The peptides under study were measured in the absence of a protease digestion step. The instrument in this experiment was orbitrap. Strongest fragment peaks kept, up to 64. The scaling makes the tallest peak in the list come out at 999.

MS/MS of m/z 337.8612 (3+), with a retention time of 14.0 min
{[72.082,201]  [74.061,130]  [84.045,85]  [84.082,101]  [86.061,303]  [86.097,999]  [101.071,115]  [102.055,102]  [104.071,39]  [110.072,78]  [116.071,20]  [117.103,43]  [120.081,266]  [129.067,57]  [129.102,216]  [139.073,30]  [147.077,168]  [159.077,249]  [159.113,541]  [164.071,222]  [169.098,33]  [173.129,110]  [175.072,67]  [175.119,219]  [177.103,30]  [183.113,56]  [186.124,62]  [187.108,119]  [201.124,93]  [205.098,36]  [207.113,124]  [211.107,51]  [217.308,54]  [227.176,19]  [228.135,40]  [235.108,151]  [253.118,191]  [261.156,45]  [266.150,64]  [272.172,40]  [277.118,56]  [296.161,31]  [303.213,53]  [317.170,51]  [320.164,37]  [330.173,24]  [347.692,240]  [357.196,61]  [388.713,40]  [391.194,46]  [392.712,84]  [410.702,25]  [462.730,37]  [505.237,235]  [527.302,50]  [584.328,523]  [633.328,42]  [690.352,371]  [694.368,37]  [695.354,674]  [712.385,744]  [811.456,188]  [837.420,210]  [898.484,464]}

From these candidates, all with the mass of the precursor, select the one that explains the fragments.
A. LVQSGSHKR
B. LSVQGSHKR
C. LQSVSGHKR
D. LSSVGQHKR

Best fit: B
Matched b and y ions per candidate: 5 for A, 8 for B, 4 for C and 5 for D.

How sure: 99%
Explained peaks: {"72.082": "imm. V", "84.045": "imm. Q-NH3", "84.082": "imm. K-NH3", "86.097": "imm. L/I", "101.071": "imm. Q", "110.072": "imm. H", "159.113": "internal SV-CO", "169.098": "internal SV-H2O", "173.129": "a2", "175.119": "y1", "183.113": "b2-H2O", "187.108": "internal SV", "201.124": "b2", "228.135": "internal VQ", "303.213": "y2", "347.692": "y6-H2O++", "527.302": "y4", "584.328": "y5", "694.368": "y6-H2O", "695.354": "y6-NH3", "712.385": "y6", "811.456": "y7", "898.484": "y8"}
Likely co-fragmented peptide: SSFGKNSER, 3+, precursor 337.83. Ions: b2 175.072, y3 391.194, y4 505.237, y5 633.328, y6 690.352, y7 837.420